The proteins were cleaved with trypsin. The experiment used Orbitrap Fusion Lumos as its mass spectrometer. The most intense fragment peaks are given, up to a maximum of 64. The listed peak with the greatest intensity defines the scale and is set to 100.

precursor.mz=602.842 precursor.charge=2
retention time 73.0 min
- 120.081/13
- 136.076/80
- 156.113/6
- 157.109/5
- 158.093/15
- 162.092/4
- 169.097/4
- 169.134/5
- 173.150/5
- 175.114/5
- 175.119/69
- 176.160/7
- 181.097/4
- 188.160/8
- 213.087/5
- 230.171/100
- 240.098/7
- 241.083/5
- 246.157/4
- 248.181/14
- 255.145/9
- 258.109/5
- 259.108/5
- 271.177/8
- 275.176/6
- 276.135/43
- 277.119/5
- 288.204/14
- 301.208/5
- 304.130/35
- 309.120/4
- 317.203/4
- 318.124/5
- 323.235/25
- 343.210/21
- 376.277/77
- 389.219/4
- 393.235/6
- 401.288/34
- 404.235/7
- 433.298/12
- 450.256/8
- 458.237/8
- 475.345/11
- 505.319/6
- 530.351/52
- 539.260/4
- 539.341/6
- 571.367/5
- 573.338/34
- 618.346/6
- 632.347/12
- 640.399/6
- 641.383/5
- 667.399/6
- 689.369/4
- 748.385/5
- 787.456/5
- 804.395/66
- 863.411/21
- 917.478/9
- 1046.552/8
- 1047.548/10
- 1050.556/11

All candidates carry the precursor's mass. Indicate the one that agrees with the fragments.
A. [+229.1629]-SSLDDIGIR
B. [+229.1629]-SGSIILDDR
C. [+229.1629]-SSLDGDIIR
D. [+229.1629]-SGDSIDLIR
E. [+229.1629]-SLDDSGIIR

Candidate C.

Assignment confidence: firm
Identified fragments: 175.12 = y1; 288.20 = y2; 401.29 = y3; 573.34 = y5; 317.20 = b1; 404.24 = b2; 632.35 = b4; 689.37 = b5; 804.40 = b6; 917.48 = b7; 157.11 = y1-H2O; 158.09 = y1-NH3; 271.18 = y2-NH3; 230.17 = tag ion